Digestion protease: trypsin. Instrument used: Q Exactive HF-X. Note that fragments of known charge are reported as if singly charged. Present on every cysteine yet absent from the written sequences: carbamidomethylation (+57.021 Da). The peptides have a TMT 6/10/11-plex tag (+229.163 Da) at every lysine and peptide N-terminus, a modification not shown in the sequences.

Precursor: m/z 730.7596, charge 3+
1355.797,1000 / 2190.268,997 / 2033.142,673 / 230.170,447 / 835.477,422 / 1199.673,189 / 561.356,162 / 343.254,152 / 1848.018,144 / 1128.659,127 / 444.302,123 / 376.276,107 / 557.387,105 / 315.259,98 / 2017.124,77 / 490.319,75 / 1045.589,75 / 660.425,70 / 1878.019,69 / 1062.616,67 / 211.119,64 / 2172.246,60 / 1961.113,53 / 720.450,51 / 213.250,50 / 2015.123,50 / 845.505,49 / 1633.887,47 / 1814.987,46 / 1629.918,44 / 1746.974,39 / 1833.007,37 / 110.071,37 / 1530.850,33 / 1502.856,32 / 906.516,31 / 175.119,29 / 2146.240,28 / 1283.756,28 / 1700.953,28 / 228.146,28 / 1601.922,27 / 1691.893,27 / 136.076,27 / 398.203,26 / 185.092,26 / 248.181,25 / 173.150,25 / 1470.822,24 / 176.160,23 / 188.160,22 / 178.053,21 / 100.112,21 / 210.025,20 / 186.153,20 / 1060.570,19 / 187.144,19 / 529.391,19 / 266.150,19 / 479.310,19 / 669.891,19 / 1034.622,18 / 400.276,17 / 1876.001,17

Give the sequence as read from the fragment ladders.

The neutral mass of the precursor (m/z 730.7596, 3+) is 2189.257 Da.

From the C-terminus, the y series, with water plus one proton (19.018) as its origin:
y1 376.276: +357.258 = K(+229.16)
y2 490.319: +114.043 = N
y3 561.356: +71.037 = A
y4 660.425: +99.069 = V
y6 845.505: +185.080 = a mass that would fit A + N, or G + Q
y? 1128.659: +283.154 = unidentified residues
y? 1355.797: +227.138 = a mass that would fit A + R, or L/I + N, or Q + V
y? 1470.822: +115.025 = D
y? 1633.887: +163.065 = Y
y? 1746.974: +113.087 = L/I
y? 1848.018: +101.044 = T
Subtract the last y ion from the whole peptide (MH+): 342.25 = L/I with the terminal +229.16

b ions read from the N-terminal end; the starting point is a proton (1.007):
b1 343.254: +342.247 = L/I with the terminal +229.16
b2 444.302: +101.048 = T
b3 557.387: +113.085 = L/I
b4 720.450: +163.063 = Y
b5 835.477: +115.027 = D
b6 906.516: +71.039 = A
b7 1062.616: +156.100 = R
b? 1530.850: +468.234 = unidentified residues
b? 1629.918: +99.068 = V
b? 1700.953: +71.035 = A
b? 1814.987: +114.034 = N
Gap between the last b ion and the whole peptide (MH+, less water): 357.27 = K(+229.16)

These singly charged ions give only part of the sequence: LTLYDAR[283.154 Da][185.080 Da]VANK. Any L could be I.

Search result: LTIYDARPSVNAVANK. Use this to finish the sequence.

PSV weighs 283.153, for the gap of 283.154.
NA weighs 185.080, for the gap of 185.080.
Total: 2189.257 Da calculated, 2189.257 Da from the precursor.

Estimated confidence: 99%
Ions assigned:
136.076 immonium Y
185.092 int(PS)
228.146 int(AR)
230.170 cleaved tag
315.259 a1
343.254 b1
376.276 y1
398.203 int(PSVN)
444.302 b2
490.319 y2
529.391 a3
557.387 b3
561.356 y3
660.425 y4
669.891 y11-NH3++
720.450 b4
835.477 b5
845.505 y6
906.516 b6
1034.622 a7
1045.589 b7-NH3
1062.616 b7
1128.659 y9
1355.797 y11
1470.822 y12
1502.856 a12
1530.850 b12
1601.922 a13
1629.918 b13
1633.887 y13
1700.953 b14
1746.974 y14
1814.987 b15
1848.018 y15
2190.268 p